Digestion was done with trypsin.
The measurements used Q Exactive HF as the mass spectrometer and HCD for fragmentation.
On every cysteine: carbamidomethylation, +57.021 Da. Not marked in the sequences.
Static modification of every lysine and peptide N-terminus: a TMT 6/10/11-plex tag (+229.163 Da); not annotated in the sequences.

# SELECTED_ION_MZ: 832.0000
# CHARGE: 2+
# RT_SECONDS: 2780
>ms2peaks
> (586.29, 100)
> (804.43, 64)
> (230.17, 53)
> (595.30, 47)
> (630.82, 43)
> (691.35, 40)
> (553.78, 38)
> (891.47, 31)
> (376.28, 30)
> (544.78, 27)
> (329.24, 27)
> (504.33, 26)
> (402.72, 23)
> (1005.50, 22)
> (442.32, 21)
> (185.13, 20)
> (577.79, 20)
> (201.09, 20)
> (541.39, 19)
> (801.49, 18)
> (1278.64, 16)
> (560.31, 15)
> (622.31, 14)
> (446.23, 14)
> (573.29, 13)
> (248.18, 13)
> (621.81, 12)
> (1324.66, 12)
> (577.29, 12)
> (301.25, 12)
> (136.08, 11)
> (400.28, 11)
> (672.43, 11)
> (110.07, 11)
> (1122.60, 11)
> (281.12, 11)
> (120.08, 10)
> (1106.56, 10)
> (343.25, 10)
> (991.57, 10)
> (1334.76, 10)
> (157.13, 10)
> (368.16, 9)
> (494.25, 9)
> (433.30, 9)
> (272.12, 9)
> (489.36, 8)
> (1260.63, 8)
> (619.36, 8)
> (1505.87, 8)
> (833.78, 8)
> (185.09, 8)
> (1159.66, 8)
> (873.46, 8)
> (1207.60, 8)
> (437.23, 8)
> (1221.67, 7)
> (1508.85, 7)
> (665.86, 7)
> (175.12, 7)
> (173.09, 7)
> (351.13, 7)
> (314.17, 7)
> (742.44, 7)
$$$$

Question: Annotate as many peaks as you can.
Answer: y1 at 376.28, y2 at 433.30, y3 at 504.33, y4 at 619.36, y8 at 991.57, y9 at 1122.60, y10 at 1221.67, y11 at 1334.76, b1 at 329.24, b2 at 442.32, b3 at 541.39, b4 at 672.43, b9 at 1159.66, a1 at 301.25, tag ion at 230.17

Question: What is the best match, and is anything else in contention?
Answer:
#1 VIVMSATLDAGK: very high

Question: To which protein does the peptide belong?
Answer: RNA helicase (Dhx15, D3ZD97), residues 289 to 300.

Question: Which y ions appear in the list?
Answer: y1, y2, y3, y4, y8, y9, y10 and y11.